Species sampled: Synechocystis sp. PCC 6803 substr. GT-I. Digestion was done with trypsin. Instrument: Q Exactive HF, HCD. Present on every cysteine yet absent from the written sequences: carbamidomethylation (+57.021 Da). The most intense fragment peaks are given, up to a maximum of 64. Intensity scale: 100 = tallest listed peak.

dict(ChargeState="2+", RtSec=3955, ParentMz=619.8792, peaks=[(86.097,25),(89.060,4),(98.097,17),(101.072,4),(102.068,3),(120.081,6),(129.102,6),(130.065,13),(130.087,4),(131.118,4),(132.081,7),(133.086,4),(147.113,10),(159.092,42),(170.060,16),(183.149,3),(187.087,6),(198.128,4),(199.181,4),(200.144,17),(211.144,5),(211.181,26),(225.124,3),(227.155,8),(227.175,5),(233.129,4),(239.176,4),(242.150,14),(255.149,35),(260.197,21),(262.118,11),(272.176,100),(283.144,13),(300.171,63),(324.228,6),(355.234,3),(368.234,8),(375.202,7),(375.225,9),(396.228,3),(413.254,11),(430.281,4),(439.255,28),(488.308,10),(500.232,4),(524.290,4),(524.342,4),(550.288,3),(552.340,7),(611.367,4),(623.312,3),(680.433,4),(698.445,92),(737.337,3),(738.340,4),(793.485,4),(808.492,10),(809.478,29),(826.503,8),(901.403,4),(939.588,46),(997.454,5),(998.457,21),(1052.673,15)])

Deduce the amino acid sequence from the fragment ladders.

Neutral precursor mass: 1237.744 Da, from m/z 619.8792 at charge 2+.

y series from the C-terminal end, starting value H2O + H+ (19.018):
y1 147.113: +128.095 = K
y2 260.197: +113.084 = L/I
y3 375.225: +115.028 = D
y4 488.308: +113.083 = L/I
y6 698.445: +210.137 = maybe L/I + P; order not shown
y7 826.503: +128.058 = Q
y8 939.588: +113.085 = L/I
y9 1052.673: +113.085 = L/I
The whole peptide (MH+) lies 186.08 above the last y ion, matching W

b ladder, read from the N-terminal end, beginning with a proton (1.007):
b2 300.171: +299.164 = maybe L/I + W; order not shown
b3 413.254: +113.083 = L/I

These steps get as far as WLLQ[210.137]LDLK, leaving the gaps open. Read L as L or I.

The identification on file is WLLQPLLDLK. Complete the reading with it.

- PL: calculated 210.137, observed 210.137
The whole peptide comes to 1237.743 Da, against 1237.744 measured.

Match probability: 99%
Fragment ions: 147.113 y1; 260.197 y2; 375.225 y3; 488.308 y4; 698.445 y6; 826.503 y7; 939.588 y8; 1052.673 y9; 300.171 b2; 413.254 b3; 129.102 y1-H2O; 130.087 y1-NH3; 680.433 y6-H2O; 808.492 y7-H2O; 809.478 y7-NH3; 524.290 b4-NH3; 272.176 a2; 611.367 precursor-NH3++; 183.149 int. PL-CO; 199.181 int. LL-CO; 211.144 int. PL; 227.175 int. LL; 242.150 int. LQ; 324.228 int. PLL; 355.234 int. LLQ; 439.255 int. PLLD; 552.340 int. PLLDL; 86.097 L/I immonium; 101.072 Q immonium; 159.092 W immonium